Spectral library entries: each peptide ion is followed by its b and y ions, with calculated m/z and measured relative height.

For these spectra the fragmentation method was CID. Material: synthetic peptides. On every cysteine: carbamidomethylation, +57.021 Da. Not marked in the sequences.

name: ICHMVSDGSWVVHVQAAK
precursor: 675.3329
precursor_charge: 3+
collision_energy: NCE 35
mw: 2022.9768
mass_to_charge: [875.938, 752.441, 653.373, 807.409, 741.889, 939.443, 851.510, 692.354, 516.314, 591.325, 641.290, 411.181, 903.924, 376.724, 804.377, 843.349, 519.298, 542.221, 587.244, 754.842, 274.122, 426.259, 648.838, 987.402, 327.190, 417.246, 868.406, 636.779, 900.370, 955.954, 1037.589, 1173.482, 1272.550, 289.187, 562.814, 728.322, 1181.643, 1371.618]
I: [100, 29, 24, 18, 17, 13, 12, 11, 10, 10, 9, 8, 8, 7, 7, 7, 6, 6, 6, 6, 5, 5, 5, 5, 4, 4, 4, 3, 3, 3, 3, 3, 3, 2, 2, 2, 2, 2]
annotation: ["y16++", "y7", "y6", "y15++", "y14++", "b17++", "y8", "y13++", "y5", "y11++", "b5", "b3", "b16++", "y7++", "b14++", "b7", "y9++", "b4", "b10++", "b13++", "b2", "y8++", "y12++", "b9", "y6++", "y4", "b15++", "b11++", "b8", "y17++", "y9", "b10", "b11", "y3", "y10++", "b6", "y11", "b12"]

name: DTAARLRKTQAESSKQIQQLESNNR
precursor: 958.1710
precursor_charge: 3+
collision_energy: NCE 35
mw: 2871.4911
mass_to_charge: [1192.138, 671.365, 1101.565, 490.237, 822.445, 1229.623, 860.422, 886.474, 988.481, 732.363, 1007.045, 1531.782, 679.363, 830.916, 930.464, 1045.035, 1292.676, 1293.197, 1341.723, 619.279, 714.881, 758.397, 766.395, 784.442, 866.435, 912.537, 1071.075, 1127.617, 1179.628, 1212.681, 1349.697, 1357.718, 515.257, 628.341, 1123.086, 1328.715, 1444.750]
I: [100, 69, 62, 54, 54, 54, 46, 46, 46, 38, 31, 31, 23, 23, 23, 23, 23, 23, 23, 15, 15, 15, 15, 15, 15, 15, 15, 15, 15, 15, 15, 15, 8, 8, 8, 8, 8]
annotation: ["b21++", "b12++", "y9", "y4", "b15++", "y10", "y7", "b16++", "y8", "y6", "b18++", "y13", "y11++", "y14++", "y16++", "y18++", "b23++", "y22++", "b12", "y5", "b13++", "b14++", "y13++", "b7", "y15++", "b8", "b19++", "b20++", "y20++", "b11", "b24++", "y11", "b5", "b6", "y19++", "y23++", "y12"]

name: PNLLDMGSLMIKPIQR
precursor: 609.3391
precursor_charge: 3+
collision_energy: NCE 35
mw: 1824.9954
mass_to_charge: [807.957, 694.873, 751.415, 637.360, 864.979, 513.314, 571.839, 325.187, 212.103, 553.298, 641.409, 754.493, 438.271, 885.534, 443.271, 543.329, 828.392, 941.476, 1072.517, 499.813, 684.339, 826.449, 1185.601, 321.208, 377.750, 741.360]
I: [100, 96, 92, 46, 43, 39, 25, 19, 18, 12, 12, 8, 6, 5, 4, 4, 3, 3, 3, 2, 2, 2, 2, 1, 1, 1]
annotation: ["y14++", "y12++", "y13++", "y11++", "y15++", "y4", "y10++", "b3", "b2", "b5", "y5", "y6", "b4", "y7", "y7++", "y9++", "b8", "b9", "b10", "y8++", "b6", "b15++", "b11", "y5++", "y6++", "b7"]

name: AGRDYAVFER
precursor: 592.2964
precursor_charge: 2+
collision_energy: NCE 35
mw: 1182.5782
mass_to_charge: [1009.474, 784.399, 733.363, 899.426, 400.194, 880.431, 621.336, 451.230, 550.298, 175.119, 556.778, 634.294, 285.167, 304.162, 528.267, 563.257, 282.132, 392.703, 311.171, 367.185, 440.719, 1055.527]
I: [100, 91, 65, 58, 56, 48, 42, 33, 32, 27, 22, 18, 17, 12, 12, 12, 4, 4, 2, 2, 2, 2]
annotation: ["b9", "y6", "b7", "y7", "b4", "b8", "y5", "y3", "y4", "y1", "y9++", "b6", "b3", "y2", "y8++", "b5", "b5++", "y6++", "y5++", "b7++", "b8++", "y8"]

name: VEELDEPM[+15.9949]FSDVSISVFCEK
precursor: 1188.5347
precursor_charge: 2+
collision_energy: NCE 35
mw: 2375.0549
mass_to_charge: [1661.755, 769.355, 969.471, 959.403, 1607.714, 583.254, 1074.479, 1407.598, 1270.598, 1417.667, 715.314, 1068.539, 882.439, 1790.798, 682.323, 1106.471, 831.381, 436.186, 586.272, 1308.530, 1793.815, 1905.824, 1009.958, 1494.630, 812.367, 1694.747, 895.902, 1564.702, 1940.883, 471.245, 1139.000, 953.416, 358.161, 635.803, 782.855]
I: [100, 71, 58, 35, 31, 28, 27, 24, 23, 22, 16, 15, 13, 13, 12, 12, 11, 10, 9, 9, 9, 9, 8, 7, 6, 6, 5, 5, 5, 4, 4, 3, 2, 2, 2]
annotation: ["y14", "y6", "y8", "b8", "b14", "y4", "y18++", "b12", "y11", "y12", "b6", "y9", "y7", "y15", "y5", "b9", "y14++", "y3", "b5", "b11", "b16", "y16", "y17++", "b13", "b7", "b15", "y15++", "y13", "b17", "b4", "y19++", "y16++", "b3", "y11++", "y13++"]

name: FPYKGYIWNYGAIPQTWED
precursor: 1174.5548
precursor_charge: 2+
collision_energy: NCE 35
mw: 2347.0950
mass_to_charge: [1573.784, 775.326, 869.456, 888.410, 1332.641, 1460.700, 1055.535, 1108.036, 1016.468, 1479.654, 550.214, 756.372, 1293.575, 950.475, 1043.515, 1101.021, 1389.663, 1798.895, 899.951, 959.447, 1052.494, 1899.943]
I: [100, 91, 14, 9, 8, 8, 7, 7, 6, 6, 3, 3, 3, 2, 2, 2, 2, 2, 1, 1, 1, 1]
annotation: ["b13", "y6", "b7", "y7", "b10", "b12", "b8", "b18++", "y9", "y12", "y4", "b6", "y11", "b16++", "b17++", "y18++", "b11", "b15", "b15++", "y8", "y17++", "b16"]

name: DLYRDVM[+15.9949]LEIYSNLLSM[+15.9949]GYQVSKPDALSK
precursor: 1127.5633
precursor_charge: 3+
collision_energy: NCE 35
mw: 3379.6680
mass_to_charge: [1526.752, 1264.624, 630.346, 845.473, 871.427, 1482.212, 1115.575, 1151.540, 1292.684, 927.969, 944.541, 1073.513, 1427.688, 977.501, 1072.600, 1236.638, 758.441, 1022.498, 1854.931, 418.266, 763.880, 909.413, 1045.003, 1439.720, 663.310, 933.985, 1059.033, 1235.663, 1268.609, 1514.720, 1628.762, 714.347, 762.378, 971.485, 1219.074, 1312.125, 1359.690, 1376.172, 1517.730, 1639.836, 1741.847, 576.274, 618.335, 632.816, 720.364, 757.863, 814.885, 820.422, 876.964, 1155.045, 1180.096, 1310.156, 1495.254, 1574.272, 1576.786, 1752.920, 1941.963, 536.803, 548.283, 646.846, 1424.698]
I: [100, 90, 75, 70, 65, 65, 55, 55, 55, 40, 40, 40, 40, 35, 35, 35, 30, 30, 30, 25, 25, 25, 25, 25, 20, 20, 20, 20, 20, 20, 20, 15, 15, 15, 15, 15, 15, 15, 15, 15, 15, 10, 10, 10, 10, 10, 10, 10, 10, 10, 10, 10, 10, 10, 10, 10, 10, 5, 5, 5, 5]
annotation: ["y14", "b10", "y6", "y8", "b14++", "b25++", "y20++", "b9", "y12", "b15++", "y9", "b18++", "b11", "y18++", "y10", "y22++", "y7", "b8", "b15", "y4", "y14++", "b7", "b17++", "y13", "b5", "y17++", "y19++", "y11", "b21++", "b12", "b13", "b11++", "b6", "b16++", "b20++", "b22++", "y24++", "b23++", "b26++", "y15", "b14", "b9++", "y11++", "b10++", "y13++", "b12++", "b13++", "y15++", "y16++", "b19++", "y21++", "y23++", "y26++", "b27++", "y27++", "y16", "b16", "y10++", "b4", "y12++", "b24++"]

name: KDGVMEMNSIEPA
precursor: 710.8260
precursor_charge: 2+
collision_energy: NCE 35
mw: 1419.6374
mass_to_charge: [1234.544, 1105.502, 666.302, 617.776, 660.302, 316.150, 791.343, 761.350, 905.386, 400.219, 531.260, 630.309, 890.392, 1021.433, 553.254, 992.418]
I: [100, 22, 17, 8, 6, 5, 5, 4, 4, 2, 2, 2, 2, 2, 1, 1]
annotation: ["b11", "b10", "b12++", "b11++", "b6", "y3", "b7", "y7", "b8", "b4", "b5", "y6", "y8", "y9", "b10++", "b9"]

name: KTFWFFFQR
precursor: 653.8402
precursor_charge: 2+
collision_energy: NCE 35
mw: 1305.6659
mass_to_charge: [1178.578, 744.383, 1077.531, 930.462, 597.314, 450.246, 563.298, 589.793, 465.735, 710.366, 857.434, 1132.562, 377.218, 539.269, 566.784, 230.150, 303.178, 502.755, 1004.503]
I: [100, 82, 82, 59, 49, 22, 22, 18, 14, 12, 12, 10, 8, 8, 8, 6, 6, 6, 6]
annotation: ["y8", "y5", "y7", "y6", "y4", "y3", "b4", "y8++", "y6++", "b5", "b6", "b8", "b3", "y7++", "b8++", "b2", "y2", "b7++", "b7"]